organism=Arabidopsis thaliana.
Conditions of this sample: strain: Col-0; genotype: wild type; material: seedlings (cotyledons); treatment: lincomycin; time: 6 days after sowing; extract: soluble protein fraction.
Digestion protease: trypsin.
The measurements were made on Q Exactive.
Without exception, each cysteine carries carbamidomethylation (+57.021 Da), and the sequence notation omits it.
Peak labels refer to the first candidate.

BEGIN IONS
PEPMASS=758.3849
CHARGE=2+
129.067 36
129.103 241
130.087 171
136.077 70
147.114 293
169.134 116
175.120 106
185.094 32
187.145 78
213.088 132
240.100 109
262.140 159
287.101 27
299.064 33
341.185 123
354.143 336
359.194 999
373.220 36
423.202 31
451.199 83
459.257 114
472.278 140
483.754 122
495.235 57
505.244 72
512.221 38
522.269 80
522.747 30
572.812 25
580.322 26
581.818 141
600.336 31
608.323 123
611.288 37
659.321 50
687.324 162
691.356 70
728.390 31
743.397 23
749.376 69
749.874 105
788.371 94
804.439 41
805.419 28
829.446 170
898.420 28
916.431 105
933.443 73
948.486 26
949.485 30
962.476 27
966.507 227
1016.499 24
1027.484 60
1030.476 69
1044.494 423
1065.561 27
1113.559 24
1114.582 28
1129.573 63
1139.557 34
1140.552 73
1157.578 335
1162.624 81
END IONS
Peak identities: {"147.114": "y1 +K", "262.140": "y2 +D", "359.194": "y3 +P", "472.278": "y4 +L", "600.336": "y5 +Q", "728.390": "y6 +Q", "829.446": "y7 +T", "966.507": "y8 +H", "483.754": "y8^2", "1065.561": "y9 +V", "1162.624": "y10 +P", "581.818": "y10^2", "240.100": "b2 +[-17.0265]-QQ", "354.143": "b3 +N", "451.199": "b4 +P", "687.324": "b6 +VH", "788.371": "b7 +T", "916.431": "b8 +Q", "1044.494": "b9 +Q", "522.747": "b9^2", "1157.578": "b10 +L", "129.103": "y1-H2O", "130.087": "y1-NH3", "341.185": "y3-H2O", "948.486": "y8-H2O", "949.485": "y8-NH3", "572.812": "y10-H2O^2", "898.420": "b8-H2O", "1139.557": "b10-H2O", "1140.552": "b10-NH3", "423.202": "a4", "1016.499": "a9", "1129.573": "a10", "749.376": "precursor-H2O^2", "749.874": "precursor-NH3^2", "185.094": "int PD-CO", "213.088": "int PD", "495.235": "int HTQQ", "691.356": "int PVHTQQ"}
Rank 1: [-17.0265]-QQNPVHTQQLPDK
Chance of being right: 0.99
Other candidates: none close
Molecular formula: C65H102N20O22
Precursor error: +4.9 ppm
Matched intensity: 79%
Bond coverage: 11 of 12
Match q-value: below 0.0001
Protein match: Protein RAE1 (RAE1, Q38942)
Residues: 145-157